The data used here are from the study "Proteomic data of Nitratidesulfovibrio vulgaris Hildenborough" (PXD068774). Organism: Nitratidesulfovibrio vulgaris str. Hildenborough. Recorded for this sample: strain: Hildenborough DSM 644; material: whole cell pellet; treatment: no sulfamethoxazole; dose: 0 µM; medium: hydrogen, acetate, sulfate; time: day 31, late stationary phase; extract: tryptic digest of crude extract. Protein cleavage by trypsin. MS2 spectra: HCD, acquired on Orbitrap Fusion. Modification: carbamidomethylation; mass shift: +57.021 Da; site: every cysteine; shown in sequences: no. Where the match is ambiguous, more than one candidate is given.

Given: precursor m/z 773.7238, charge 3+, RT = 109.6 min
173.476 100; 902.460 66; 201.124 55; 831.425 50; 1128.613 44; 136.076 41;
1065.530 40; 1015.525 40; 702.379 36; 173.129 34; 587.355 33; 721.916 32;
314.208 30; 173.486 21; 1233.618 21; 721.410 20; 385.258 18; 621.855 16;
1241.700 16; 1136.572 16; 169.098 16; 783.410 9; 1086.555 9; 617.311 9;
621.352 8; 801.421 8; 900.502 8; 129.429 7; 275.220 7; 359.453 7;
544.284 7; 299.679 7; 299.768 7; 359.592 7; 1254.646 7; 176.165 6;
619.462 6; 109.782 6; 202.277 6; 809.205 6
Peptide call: EKVMEALVADPAYAEDTTPLR
Est. probability: 98%
Close rivals: none close
PTMs: none
Elemental formula: C101H163N25O35S
Calculated monoisotopic mass: 2318.1464 Da
Error: +1.4 ppm
Organism: Nitratidesulfovibrio vulgaris
Stretches of unproven order: E1-L7, V8-D10, P19-R21
Fragment annotation: 136.076: imm. Y, 169.098: internal PA, 385.258: y(3), 587.355: y(5), 617.311: y(11)^2+, 702.379: y(6), 783.410: b(7)-H2O, 801.421: b(7), 831.425: y(7), 902.460: y(8), 1065.530: y(9), 1086.555: b(10), 1136.572: y(10), 1233.618: y(11), 1254.646: b(12)